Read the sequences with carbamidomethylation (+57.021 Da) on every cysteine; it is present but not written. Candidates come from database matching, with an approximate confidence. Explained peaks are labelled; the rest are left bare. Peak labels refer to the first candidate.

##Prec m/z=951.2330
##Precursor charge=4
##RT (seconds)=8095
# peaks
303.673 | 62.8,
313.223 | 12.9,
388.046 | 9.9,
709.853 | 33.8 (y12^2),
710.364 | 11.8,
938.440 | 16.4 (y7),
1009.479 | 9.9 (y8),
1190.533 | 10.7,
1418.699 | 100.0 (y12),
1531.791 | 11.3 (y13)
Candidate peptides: {"VGAIESYVLDIKDEFAEEYVLPALQAHAYYEQK": "60%", "other": "40%"}
Neutral mass: 3800.903 Da

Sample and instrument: In terms of species, the sample is from Streptococcus mutans serotype C. Protease used: trypsin. Mass spectrometer: Q Exactive HF.